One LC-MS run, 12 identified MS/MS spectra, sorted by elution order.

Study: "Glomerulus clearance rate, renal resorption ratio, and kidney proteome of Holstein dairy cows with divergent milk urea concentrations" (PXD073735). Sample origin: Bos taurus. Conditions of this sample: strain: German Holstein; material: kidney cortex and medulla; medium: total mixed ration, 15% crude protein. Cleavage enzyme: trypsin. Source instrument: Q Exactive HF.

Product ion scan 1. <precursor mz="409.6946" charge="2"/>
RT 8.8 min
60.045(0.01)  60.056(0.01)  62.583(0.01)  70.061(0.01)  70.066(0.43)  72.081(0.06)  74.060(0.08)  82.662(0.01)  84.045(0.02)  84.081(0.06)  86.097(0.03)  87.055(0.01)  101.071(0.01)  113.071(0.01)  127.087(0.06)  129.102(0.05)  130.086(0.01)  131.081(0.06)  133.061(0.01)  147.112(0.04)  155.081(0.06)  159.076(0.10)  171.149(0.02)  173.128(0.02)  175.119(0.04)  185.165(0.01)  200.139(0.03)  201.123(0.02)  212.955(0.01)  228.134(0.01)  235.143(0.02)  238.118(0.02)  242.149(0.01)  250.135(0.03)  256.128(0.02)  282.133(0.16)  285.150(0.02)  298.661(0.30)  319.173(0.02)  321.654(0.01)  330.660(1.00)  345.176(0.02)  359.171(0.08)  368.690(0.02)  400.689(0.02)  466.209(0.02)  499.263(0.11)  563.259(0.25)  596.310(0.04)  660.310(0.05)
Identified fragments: y(1) at 175.119 | y(3) at 319.173 | y(4) at 466.209 | y(5) at 563.259 | y(5)(2+) at 282.133 | y(6) at 660.310 | y(6)(2+) at 330.660 | y(7)(2+) at 359.171 | b(2) at 159.076 | b(3) at 256.128 | y(5)-CH4SO at 499.263 | y(5)-CH4SO(2+) at 250.135 | y(6)-CH4SO at 596.310 | y(6)-CH4SO(2+) at 298.661 | y(6)-H2O(2+) at 321.654 | b(3)-H2O at 238.118 | a(1) at 74.060 | a(2) at 131.081 | a(3) at 228.134 | precursor-H2O(2+) at 400.689 | internal-GP-CO at 127.087 | internal-GP at 155.081 | immonium S at 60.045 | immonium P at 70.066
Ranking:
* TGPPM[+15.9949]GSR - almost certain
Cleavages seen: 6 of 7
Precursor neutral mass: 817.375 Da

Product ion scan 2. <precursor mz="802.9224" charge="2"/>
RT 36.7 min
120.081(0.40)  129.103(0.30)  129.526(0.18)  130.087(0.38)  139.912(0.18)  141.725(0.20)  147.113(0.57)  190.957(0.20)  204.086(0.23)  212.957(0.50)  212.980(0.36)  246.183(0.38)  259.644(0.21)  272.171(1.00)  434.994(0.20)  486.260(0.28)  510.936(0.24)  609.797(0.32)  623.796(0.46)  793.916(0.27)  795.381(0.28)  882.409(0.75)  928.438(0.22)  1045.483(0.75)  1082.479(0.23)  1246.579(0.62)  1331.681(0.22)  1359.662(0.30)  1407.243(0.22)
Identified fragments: y(1) at 147.113 | y(2) at 246.183 | b(4) at 486.260 | b(8) at 928.438 | b(12) at 1246.579 | b(12)(2+) at 623.796 | b(13) at 1359.662 | y(1)-H2O at 129.103 | y(1)-NH3 at 130.087 | b(11)-NH3 at 1082.479 | precursor-H2O(2+) at 793.916 | immonium F at 120.081
Ranking:
* LRTDEGQQGGGFLVK - highly likely
Cleavages seen: 5 of 14
Protein: Cubilin (CUBN, F1MKV7)
Precursor neutral mass: 1603.830 Da

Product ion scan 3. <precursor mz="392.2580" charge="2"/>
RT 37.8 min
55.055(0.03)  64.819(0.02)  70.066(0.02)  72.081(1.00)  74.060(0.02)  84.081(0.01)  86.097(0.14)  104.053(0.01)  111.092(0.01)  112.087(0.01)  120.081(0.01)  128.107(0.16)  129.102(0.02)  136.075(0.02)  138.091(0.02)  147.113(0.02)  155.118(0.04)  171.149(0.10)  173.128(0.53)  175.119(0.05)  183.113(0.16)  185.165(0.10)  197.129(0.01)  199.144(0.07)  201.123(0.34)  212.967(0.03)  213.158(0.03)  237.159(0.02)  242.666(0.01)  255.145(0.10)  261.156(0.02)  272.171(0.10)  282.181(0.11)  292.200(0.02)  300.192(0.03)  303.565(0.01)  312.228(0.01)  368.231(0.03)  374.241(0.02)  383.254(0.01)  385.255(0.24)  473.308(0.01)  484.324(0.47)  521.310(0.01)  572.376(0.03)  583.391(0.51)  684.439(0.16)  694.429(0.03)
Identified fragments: y(1) at 175.119 | y(2) at 272.171 | y(3) at 385.255 | y(4) at 484.324 | y(4)(2+) at 242.666 | y(5) at 583.391 | y(5)(2+) at 292.200 | y(6) at 684.439 | b(2) at 201.123 | b(3) at 300.192 | y(2)-NH3 at 255.145 | y(3)-NH3 at 368.231 | b(2)-H2O at 183.113 | b(3)-H2O at 282.181 | a(2) at 173.128 | precursor-H2O(2+) at 383.254 | internal-VV-CO at 171.149 | internal-VL-CO at 185.165 | internal-VV at 199.144 | internal-VL at 213.158 | internal-VVL at 312.228 | immonium P at 70.066 | immonium V at 72.081 | immonium T at 74.060 | immonium L/I at 86.097 | immonium R-NH3 at 112.087
Ranking:
* VTVVLPR - almost certain
Cleavages seen: 6 of 6
Precursor neutral mass: 782.501 Da

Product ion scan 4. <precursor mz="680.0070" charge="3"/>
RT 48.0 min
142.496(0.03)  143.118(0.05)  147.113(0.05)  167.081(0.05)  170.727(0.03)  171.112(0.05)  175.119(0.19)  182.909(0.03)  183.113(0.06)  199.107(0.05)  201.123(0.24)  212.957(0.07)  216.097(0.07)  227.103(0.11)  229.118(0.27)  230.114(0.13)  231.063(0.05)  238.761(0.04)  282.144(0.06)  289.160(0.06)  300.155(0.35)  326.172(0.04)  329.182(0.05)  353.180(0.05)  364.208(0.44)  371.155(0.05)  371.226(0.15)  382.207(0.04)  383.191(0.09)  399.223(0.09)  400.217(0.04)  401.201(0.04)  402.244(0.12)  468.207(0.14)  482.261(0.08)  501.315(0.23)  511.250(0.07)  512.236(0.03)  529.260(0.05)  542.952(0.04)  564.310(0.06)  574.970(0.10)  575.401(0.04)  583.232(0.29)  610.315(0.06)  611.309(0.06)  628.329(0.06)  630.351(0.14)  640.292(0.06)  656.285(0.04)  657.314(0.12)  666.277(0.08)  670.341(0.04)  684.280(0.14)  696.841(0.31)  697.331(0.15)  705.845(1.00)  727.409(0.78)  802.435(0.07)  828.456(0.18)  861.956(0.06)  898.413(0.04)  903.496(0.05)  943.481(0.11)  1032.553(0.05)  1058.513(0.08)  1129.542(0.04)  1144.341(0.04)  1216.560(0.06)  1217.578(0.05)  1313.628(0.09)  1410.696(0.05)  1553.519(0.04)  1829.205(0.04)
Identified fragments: y(1) at 175.119 | y(2) at 289.160 | y(3) at 402.244 | y(4) at 501.315 | y(5) at 630.351 | y(6) at 727.409 | y(6)(2+) at 364.208 | y(7) at 828.456 | y(8) at 943.481 | y(9) at 1058.513 | y(10) at 1129.542 | y(12) at 1313.628 | y(12)(2+) at 657.314 | y(13) at 1410.696 | y(13)(2+) at 705.845 | b(2) at 229.118 | b(3) at 300.155 | b(4) at 399.223 | b(6) at 628.329 | y(13)-H2O(2+) at 696.841 | y(13)-NH3(2+) at 697.331 | b(3)-H2O at 282.144 | b(5)-H2O at 482.261 | b(6)-H2O at 610.315 | b(6)-NH3 at 611.309 | a(2) at 201.123 | a(4) at 371.226 | internal-AV-CO at 143.118 | internal-AV at 171.112 | internal-TP at 199.107 | internal-PE at 227.103 | internal-TQ at 230.114 | internal-DD at 231.063 | internal-PEV at 326.172 | internal-VTQ at 329.182 | internal-PPSA at 353.180 | internal-PSAD at 371.155 | internal-AVTQ at 400.217 | internal-EAVT at 401.201 | internal-PPSAD at 468.207 | internal-PPSADD at 583.232
Ranking:
* VEAVTQPPSADDTPEVLNR - almost certain
Cleavages seen: 15 of 18
Protein: Phosphatidate cytidylyltransferase 2 (CDS2, A0JNC1)
Precursor neutral mass: 2036.999 Da

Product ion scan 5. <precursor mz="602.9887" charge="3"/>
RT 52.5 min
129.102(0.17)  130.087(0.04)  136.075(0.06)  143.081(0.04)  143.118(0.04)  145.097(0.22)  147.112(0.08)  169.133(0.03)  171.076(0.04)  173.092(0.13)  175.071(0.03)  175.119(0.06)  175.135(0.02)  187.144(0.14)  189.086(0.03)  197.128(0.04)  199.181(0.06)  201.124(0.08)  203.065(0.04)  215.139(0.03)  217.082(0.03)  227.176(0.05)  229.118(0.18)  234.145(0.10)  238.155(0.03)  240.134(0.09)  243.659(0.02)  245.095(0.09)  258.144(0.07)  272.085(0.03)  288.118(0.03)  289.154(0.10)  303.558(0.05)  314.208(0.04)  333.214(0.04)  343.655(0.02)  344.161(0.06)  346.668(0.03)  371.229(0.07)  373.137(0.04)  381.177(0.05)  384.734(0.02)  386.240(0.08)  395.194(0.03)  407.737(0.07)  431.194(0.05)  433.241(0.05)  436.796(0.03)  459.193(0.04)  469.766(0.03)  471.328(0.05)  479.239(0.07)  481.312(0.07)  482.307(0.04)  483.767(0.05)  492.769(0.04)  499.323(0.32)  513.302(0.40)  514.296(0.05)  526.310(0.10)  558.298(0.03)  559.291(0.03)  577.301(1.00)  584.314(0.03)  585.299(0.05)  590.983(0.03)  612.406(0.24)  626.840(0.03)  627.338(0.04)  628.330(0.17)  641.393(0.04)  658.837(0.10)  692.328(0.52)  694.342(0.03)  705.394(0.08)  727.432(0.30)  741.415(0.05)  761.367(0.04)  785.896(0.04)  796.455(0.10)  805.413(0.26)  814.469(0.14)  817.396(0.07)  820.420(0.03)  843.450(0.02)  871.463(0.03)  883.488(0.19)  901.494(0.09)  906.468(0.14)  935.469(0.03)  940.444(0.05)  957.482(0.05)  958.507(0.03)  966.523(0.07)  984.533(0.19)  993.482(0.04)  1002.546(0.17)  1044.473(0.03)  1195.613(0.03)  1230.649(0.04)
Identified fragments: y(1) at 147.112 | y(2) at 234.145 | y(3) at 333.214 | y(5) at 577.301 | y(5)(2+) at 289.154 | y(6) at 692.328 | y(6)(2+) at 346.668 | y(7) at 805.413 | y(8) at 906.468 | y(9) at 993.482 | b(4) at 386.240 | b(5) at 499.323 | b(6) at 612.406 | b(7) at 727.432 | b(8) at 814.469 | b(8)(2+) at 407.737 | b(9) at 901.494 | b(10) at 1002.546 | b(12) at 1230.649 | y(1)-H2O at 129.102 | y(1)-NH3 at 130.087 | y(5)-CH4SO at 513.302 | y(5)-H2O at 559.291 | y(6)-CH4SO at 628.330 | y(7)-CH4SO at 741.415 | b(5)-H2O at 481.312 | b(8)-H2O at 796.455 | b(9)-H2O at 883.488 | b(10)-H2O at 984.533 | b(10)-H2O(2+) at 492.769 | a(5) at 471.328 | internal-ST-H2O at 171.076 | internal-SS at 175.071 | internal-TI-CO at 187.144 | internal-ST at 189.086 | internal-TI-H2O at 197.128 | internal-LL-CO at 199.181 | internal-SL at 201.124 | internal-DS at 203.065 | internal-TI at 215.139 | internal-LL at 227.176 | internal-ID at 229.118 | internal-GSL-H2O at 240.134 | internal-PM[+15.9949] at 245.095 | internal-GSL at 258.144 | internal-SLL at 314.208 | internal-PM[+15.9949]V at 344.161 | internal-GSLL at 371.229 | internal-PM[+15.9949]VS at 431.194 | internal-DPM[+15.9949]V at 459.193
Ranking:
* KGSLLIDSSTIDPM[+15.9949]VSK - almost certain
Cleavages seen: 12 of 16
Protein: 3-hydroxyisobutyrate dehydrogenase, mitochondrial (HIBADH, Q2HJD7)
Precursor neutral mass: 1805.944 Da

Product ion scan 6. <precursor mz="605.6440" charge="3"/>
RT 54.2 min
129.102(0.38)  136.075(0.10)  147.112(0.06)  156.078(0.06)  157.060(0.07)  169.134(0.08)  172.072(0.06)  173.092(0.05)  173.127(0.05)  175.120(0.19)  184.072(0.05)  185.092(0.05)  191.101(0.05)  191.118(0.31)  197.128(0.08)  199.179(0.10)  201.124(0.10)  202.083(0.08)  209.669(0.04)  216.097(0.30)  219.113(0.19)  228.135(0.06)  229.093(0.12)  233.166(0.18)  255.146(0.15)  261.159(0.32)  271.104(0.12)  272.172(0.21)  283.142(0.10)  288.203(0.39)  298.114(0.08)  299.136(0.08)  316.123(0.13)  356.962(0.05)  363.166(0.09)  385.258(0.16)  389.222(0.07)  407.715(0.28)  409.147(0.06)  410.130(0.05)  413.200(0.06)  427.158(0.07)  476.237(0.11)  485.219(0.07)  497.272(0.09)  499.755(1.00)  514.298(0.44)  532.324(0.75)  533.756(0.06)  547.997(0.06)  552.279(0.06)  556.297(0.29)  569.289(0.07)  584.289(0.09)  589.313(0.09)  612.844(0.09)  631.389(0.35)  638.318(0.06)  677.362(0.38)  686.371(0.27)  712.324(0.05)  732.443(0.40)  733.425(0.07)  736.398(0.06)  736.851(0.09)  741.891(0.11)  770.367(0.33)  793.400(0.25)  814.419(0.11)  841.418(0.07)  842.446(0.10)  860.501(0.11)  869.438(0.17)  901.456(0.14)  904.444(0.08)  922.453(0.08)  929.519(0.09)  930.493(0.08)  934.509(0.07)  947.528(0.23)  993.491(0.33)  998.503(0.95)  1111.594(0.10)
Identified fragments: y(1) at 175.120 | y(2) at 288.203 | y(4) at 514.298 | y(5) at 677.362 | y(6) at 814.419 | y(6)(2+) at 407.715 | y(7) at 901.456 | y(8) at 998.503 | y(8)(2+) at 499.755 | y(9) at 1111.594 | y(9)(2+) at 556.297 | y(10)(2+) at 612.844 | y(11)(2+) at 686.371 | b(3) at 229.093 | b(4) at 316.123 | y(4)-NH3 at 497.272 | y(12)-NH3(2+) at 741.891 | b(4)-H2O at 298.114 | b(5)-NH3 at 427.158 | internal-SQF at 363.166 | immonium Y at 136.075
Ranking:
* GGNSQFLLPSHYPEIR - almost certain
Cleavages seen: 12 of 15
Protein: sn-1-specific diacylglycerol lipase ABHD11 (ABHD11, Q3SZ73)
Precursor neutral mass: 1813.910 Da

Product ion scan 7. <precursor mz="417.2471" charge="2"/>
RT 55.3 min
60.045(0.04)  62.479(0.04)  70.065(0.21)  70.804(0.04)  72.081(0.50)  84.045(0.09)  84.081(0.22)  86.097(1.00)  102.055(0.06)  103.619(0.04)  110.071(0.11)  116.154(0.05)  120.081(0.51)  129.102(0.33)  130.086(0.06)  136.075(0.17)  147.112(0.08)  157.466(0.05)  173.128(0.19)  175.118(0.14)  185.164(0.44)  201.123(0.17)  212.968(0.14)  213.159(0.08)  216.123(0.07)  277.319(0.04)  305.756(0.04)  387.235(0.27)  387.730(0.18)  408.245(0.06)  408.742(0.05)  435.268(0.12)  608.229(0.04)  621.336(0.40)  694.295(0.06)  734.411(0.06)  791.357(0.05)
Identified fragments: y(1) at 175.118 | y(3) at 435.268 | y(5) at 621.336 | y(6) at 734.411 | b(2) at 213.159 | a(2) at 185.164 | precursor-H2O(2+) at 408.245 | immonium V at 72.081 | immonium L/I at 86.097 | immonium F at 120.081
Ranking:
* VIADFLR - highly likely
Cleavages seen: 4 of 6
Precursor neutral mass: 832.480 Da

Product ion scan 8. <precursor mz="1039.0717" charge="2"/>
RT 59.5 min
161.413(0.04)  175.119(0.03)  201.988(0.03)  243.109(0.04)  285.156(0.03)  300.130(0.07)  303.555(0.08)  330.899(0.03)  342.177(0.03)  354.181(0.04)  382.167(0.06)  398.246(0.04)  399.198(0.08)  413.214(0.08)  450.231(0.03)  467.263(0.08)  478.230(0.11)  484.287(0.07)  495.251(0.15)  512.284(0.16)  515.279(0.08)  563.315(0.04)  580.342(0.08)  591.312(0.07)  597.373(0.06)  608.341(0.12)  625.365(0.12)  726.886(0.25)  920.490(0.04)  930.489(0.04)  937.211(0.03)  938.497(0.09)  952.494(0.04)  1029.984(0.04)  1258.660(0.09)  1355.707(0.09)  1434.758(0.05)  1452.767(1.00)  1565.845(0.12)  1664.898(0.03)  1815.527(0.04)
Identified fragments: y(5) at 515.279 | y(10) at 930.489 | y(14) at 1258.660 | y(15) at 1355.707 | y(16) at 1452.767 | y(16)(2+) at 726.886 | y(17) at 1565.845 | y(18) at 1664.898 | b(3) at 285.156 | b(4) at 413.214 | b(5) at 512.284 | b(6) at 625.365 | y(16)-H2O at 1434.758 | b(5)-NH3 at 495.251 | b(6)-NH3 at 608.341 | a(5) at 484.287 | a(6) at 597.373 | internal-NQ at 243.109 | internal-GNQ at 300.130 | internal-NQV at 342.177 | internal-GNQV at 399.198
Ranking:
* IGNQVLPPGASLGSGLTPEAAK - highly likely
Cleavages seen: 8 of 21
Protein: FGGY carbohydrate kinase domain-containing protein (FGGY, A0AAA9TQQ4)
Precursor neutral mass: 2076.129 Da

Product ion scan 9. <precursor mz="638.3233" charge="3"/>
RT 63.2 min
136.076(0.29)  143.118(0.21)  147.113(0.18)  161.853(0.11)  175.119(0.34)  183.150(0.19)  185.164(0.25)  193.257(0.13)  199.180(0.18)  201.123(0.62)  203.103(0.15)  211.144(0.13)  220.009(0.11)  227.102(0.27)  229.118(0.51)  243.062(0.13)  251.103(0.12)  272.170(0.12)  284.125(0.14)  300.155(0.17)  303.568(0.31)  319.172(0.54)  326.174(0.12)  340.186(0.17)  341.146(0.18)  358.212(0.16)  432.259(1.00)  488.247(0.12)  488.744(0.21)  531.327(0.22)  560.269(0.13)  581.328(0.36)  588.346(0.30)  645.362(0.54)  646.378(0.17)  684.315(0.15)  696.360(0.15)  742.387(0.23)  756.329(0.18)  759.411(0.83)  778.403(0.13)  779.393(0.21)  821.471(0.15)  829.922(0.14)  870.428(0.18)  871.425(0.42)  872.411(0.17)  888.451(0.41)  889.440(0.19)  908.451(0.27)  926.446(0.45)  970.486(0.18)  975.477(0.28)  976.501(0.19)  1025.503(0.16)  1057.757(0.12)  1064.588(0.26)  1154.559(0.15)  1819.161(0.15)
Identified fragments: y(1) at 175.119 | y(3) at 319.172 | y(4) at 432.259 | y(5) at 531.327 | y(6) at 588.346 | y(7) at 645.362 | y(8) at 759.411 | y(9) at 888.451 | b(7) at 696.360 | b(9) at 926.446 | b(10) at 1025.503 | b(11) at 1154.559 | y(8)-NH3 at 742.387 | y(9)-H2O at 870.428 | y(9)-NH3 at 871.425 | y(10)-NH3 at 970.486 | b(8)-H2O at 779.393 | b(9)-H2O at 908.451 | a(2) at 143.118 | internal-EV-CO at 201.123 | internal-PE at 227.102 | internal-EV at 229.118 | internal-GPE at 284.125 | internal-EGL at 300.155 | internal-GPEG at 341.146
Ranking:
* IGPEGLETEVENGGVLGSR - almost certain
Cleavages seen: 10 of 18
Protein: Pyruvate kinase (PKLR, A0AAA9SCU3)
Precursor neutral mass: 1911.948 Da

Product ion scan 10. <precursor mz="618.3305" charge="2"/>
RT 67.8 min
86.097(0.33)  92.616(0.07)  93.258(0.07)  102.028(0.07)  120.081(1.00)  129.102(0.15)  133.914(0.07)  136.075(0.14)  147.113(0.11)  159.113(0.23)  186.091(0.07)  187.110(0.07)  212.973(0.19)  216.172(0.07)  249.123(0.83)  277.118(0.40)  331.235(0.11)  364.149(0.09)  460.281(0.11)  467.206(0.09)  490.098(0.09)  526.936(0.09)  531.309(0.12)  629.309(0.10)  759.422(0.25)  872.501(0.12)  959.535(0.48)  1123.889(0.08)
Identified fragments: y(1) at 147.113 | y(3) at 331.235 | y(4) at 460.281 | y(5) at 531.309 | y(7) at 759.422 | y(8) at 872.501 | y(9) at 959.535 | b(2) at 277.118 | b(3) at 364.149 | y(1)-H2O at 129.102 | a(2) at 249.123 | immonium L/I at 86.097 | immonium F at 120.081
Ranking:
* FESLDLAELAK - almost certain
Cleavages seen: 7 of 10
Precursor neutral mass: 1234.646 Da

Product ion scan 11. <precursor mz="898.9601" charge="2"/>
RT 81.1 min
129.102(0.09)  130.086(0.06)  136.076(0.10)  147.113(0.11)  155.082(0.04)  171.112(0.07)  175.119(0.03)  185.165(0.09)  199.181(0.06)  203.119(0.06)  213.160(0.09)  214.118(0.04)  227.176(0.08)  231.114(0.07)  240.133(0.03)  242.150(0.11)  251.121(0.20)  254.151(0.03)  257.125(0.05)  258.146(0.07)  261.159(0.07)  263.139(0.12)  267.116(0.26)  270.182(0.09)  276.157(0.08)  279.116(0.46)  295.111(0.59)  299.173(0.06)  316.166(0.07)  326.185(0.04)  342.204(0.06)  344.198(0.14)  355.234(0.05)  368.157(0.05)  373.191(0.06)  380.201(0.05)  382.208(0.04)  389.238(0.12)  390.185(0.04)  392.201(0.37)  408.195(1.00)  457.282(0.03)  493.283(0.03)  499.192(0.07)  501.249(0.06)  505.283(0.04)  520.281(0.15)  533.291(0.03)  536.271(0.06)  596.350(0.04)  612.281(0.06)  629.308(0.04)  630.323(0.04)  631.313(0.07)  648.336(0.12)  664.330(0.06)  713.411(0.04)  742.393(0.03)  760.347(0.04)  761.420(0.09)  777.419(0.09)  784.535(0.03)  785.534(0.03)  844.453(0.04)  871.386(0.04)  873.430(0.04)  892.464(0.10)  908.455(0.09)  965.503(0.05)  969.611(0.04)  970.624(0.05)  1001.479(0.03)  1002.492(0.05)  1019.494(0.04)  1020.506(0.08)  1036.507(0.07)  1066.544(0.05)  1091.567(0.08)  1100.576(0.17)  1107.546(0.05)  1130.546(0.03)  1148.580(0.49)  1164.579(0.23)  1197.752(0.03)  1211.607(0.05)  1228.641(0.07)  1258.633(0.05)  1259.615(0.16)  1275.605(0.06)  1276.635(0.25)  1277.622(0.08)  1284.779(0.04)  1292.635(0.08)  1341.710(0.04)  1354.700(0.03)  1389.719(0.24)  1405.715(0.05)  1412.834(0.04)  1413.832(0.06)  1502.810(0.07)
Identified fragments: y(1) at 147.113 | y(2) at 276.157 | y(3) at 389.238 | y(4) at 520.281 | y(5) at 648.336 | y(6) at 761.420 | y(7) at 892.464 | y(8) at 1020.506 | y(9) at 1091.567 | y(10) at 1148.580 | y(11) at 1276.635 | y(12) at 1389.719 | y(13) at 1502.810 | b(2) at 295.111 | b(3) at 408.195 | b(9) at 1036.507 | b(11) at 1277.622 | y(1)-H2O at 129.102 | y(1)-NH3 at 130.086 | y(2)-H2O at 258.146 | y(5)-H2O at 630.323 | y(5)-NH3 at 631.313 | y(8)-H2O at 1002.492 | y(11)-H2O at 1258.633 | b(2)-CH4SO at 231.114 | b(3)-CH4SO at 344.198 | b(3)-H2O at 390.185 | b(4)-CH4SO at 457.282 | b(11)-H2O at 1259.615 | a(2) at 267.116 | a(3) at 380.201 | internal-LL-CO at 199.181 | internal-LL at 227.176 | internal-LQ at 242.150 | internal-QGA at 257.125 | internal-FL at 261.159 | internal-LQG at 299.173 | internal-LLQ at 355.234 | internal-QML at 373.191 | internal-QMLQ at 501.249
Ranking:
* M[+15.9949]FLLQGAQMLQMLEK - highly likely
* MFLLQGAQM[+15.9949]LQMLEK - less likely
Cleavages seen: 13 of 14
Precursor neutral mass: 1795.906 Da

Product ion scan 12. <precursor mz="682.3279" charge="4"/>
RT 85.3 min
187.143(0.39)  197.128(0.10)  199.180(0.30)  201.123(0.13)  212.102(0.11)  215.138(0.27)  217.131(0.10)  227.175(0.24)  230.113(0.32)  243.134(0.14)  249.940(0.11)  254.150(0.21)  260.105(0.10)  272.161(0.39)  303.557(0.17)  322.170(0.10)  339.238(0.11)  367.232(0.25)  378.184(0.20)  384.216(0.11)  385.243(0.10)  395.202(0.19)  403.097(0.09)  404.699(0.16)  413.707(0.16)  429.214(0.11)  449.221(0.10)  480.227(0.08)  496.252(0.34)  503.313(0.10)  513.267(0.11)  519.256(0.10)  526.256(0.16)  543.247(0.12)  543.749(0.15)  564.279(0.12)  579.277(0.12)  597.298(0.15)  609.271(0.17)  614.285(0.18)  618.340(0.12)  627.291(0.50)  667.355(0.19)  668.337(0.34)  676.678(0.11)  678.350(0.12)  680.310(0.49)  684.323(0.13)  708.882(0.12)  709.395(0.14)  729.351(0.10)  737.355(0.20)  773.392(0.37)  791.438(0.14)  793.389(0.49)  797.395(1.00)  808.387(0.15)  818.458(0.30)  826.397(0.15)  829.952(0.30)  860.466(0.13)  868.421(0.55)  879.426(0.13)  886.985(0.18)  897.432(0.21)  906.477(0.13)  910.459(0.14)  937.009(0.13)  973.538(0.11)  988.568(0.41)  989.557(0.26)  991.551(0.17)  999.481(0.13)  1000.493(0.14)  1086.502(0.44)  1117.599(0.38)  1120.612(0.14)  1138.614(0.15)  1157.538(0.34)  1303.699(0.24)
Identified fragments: y(3) at 395.202 | y(4) at 496.252 | y(5) at 627.291 | y(7) at 797.395 | y(8) at 868.421 | y(9) at 999.481 | y(10) at 1086.502 | y(10)(2+) at 543.749 | y(11) at 1157.538 | y(11)(2+) at 579.277 | b(3) at 230.113 | b(9) at 684.323 | b(11) at 826.397 | b(12) at 897.432 | y(3)-NH3 at 378.184 | y(5)-H2O at 609.271 | b(3)-H2O at 212.102 | b(7)-H2O at 480.227 | b(10)-H2O at 737.355 | b(11)-H2O at 808.387 | b(12)-H2O at 879.426 | internal-AMG at 260.105 | y(9)+i at 1000.493
Ranking:
* SAAPGGGSVAAASAAMGAALASMAGLMTYGR - highly likely
Cleavages seen: 12 of 30
Protein: Formimidoyltransferase-cyclodeaminase (FTCD, A0A3Q1MBB6)
Precursor neutral mass: 2725.282 Da
Likely interfering peptide: GLTLIELWEGLTVDDIKK, charge 3, m/z 681.72; its peaks: b(3) at 272.161 | b(4) at 385.243 | y(4) at 503.313 | y(5) at 618.340 | y(7) at 818.458 | y(9) at 988.568 | y(10) at 1117.599